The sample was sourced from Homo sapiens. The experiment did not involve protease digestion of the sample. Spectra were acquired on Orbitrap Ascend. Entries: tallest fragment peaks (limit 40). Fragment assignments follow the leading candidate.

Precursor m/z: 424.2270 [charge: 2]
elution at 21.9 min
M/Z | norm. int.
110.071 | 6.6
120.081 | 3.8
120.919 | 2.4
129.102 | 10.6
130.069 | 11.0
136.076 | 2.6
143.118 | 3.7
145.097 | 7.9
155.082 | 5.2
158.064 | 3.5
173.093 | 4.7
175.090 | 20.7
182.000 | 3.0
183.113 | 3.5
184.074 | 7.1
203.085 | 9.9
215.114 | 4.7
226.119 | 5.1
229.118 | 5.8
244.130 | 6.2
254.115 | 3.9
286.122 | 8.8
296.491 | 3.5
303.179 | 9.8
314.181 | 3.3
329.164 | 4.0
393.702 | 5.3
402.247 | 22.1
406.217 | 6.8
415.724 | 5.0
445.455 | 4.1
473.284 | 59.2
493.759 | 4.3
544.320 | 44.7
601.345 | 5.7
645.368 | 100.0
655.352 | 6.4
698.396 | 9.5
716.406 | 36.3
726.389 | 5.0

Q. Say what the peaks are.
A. 145.097 is internal AT-CO, 155.082 is internal AT-H2O, 173.093 is internal AT, 175.090 is a2, 203.085 is b2, 215.114 is y2-NH3, 226.119 is internal ATA-H2O, 244.130 is internal ATA, 286.122 is b3-H2O, 303.179 is y3, 314.181 is y7-H2O 2+, 402.247 is y4, 473.284 is y5, 544.320 is y6, 645.368 is y7, 698.396 is y8-H2O, 716.406 is y8

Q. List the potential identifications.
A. MATAAVARG
P(correct): 99%

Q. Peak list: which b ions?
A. b2.